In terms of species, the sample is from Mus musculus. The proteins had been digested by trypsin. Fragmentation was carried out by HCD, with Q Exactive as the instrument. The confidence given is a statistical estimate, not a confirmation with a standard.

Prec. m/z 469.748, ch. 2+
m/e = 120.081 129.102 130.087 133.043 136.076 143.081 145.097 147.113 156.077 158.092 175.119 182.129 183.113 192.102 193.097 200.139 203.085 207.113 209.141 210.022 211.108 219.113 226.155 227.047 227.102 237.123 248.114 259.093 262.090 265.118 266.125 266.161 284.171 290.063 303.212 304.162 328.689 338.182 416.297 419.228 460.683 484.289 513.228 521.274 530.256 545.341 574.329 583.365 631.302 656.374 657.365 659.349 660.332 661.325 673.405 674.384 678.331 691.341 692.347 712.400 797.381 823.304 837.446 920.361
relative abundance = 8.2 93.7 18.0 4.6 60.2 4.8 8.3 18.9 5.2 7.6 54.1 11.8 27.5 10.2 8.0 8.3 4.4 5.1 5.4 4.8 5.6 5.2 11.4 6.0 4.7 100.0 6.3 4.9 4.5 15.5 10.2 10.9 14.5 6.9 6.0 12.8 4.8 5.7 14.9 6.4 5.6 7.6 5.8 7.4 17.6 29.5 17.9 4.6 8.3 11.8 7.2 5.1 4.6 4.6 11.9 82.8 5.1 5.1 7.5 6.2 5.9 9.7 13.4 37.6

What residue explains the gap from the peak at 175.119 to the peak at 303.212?
A difference of 128.093 is observed; it matches lysine (K), residue mass 128.095.

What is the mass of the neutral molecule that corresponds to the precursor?
(m/z − 1.00728) × 2 = 937.481 Da.

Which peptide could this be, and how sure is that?
TYEELKR
Reliability: very strong, 99%

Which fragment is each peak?
mz,ion
136.076,Y immonium
158.092,y1-NH3
175.119,y1
237.123,a2
259.093,int. EE
265.118,b2
303.212,y2
328.689,y5-H2O(2+)
416.297,y3
419.228,y6(2+)
545.341,y4
656.374,y5-H2O
674.384,y5
837.446,y6